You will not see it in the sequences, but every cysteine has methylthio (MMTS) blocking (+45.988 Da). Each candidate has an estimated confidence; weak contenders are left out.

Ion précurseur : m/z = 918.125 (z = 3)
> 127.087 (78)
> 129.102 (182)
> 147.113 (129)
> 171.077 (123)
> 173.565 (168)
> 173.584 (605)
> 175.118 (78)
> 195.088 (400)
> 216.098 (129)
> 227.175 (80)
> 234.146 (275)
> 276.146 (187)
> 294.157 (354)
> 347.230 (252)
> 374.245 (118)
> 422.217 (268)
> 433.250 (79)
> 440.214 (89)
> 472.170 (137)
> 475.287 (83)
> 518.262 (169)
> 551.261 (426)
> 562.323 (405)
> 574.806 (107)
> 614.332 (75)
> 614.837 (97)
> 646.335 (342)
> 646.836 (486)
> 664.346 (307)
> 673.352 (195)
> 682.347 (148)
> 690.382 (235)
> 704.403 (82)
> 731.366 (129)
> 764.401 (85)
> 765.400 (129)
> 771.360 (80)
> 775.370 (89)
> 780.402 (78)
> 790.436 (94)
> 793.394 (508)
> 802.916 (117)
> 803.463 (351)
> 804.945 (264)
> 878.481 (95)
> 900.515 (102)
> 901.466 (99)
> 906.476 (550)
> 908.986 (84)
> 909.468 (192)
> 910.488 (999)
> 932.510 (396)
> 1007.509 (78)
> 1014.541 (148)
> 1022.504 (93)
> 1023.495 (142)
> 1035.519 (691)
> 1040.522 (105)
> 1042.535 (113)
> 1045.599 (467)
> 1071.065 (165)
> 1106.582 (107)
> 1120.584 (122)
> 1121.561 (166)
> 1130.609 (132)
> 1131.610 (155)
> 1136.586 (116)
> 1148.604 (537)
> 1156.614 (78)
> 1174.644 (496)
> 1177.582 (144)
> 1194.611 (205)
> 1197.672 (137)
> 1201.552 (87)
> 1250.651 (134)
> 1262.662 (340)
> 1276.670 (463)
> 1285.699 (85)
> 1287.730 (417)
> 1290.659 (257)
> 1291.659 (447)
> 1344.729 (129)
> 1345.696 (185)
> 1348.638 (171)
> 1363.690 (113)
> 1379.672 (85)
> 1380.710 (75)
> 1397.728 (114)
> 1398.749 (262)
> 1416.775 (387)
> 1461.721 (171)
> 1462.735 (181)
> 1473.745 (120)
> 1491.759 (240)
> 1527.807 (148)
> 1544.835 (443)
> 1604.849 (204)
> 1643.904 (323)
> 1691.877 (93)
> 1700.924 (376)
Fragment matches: no ion series assigned
Suggested sequence: none found
Neutral mass: 2751.353 Da

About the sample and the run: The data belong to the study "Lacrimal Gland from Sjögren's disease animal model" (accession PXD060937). This one is from Mus musculus. Conditions of this sample: material: lacrimal gland; strain: NOR/LtJ (NOD-derived); health: Sjögren's disease model (dry eye); time: 38 weeks of age; extract: urea lysate, S-Trap tryptic digest. The sample was digested using trypsin. MS2 spectra: HCD, acquired on Orbitrap Fusion ETD.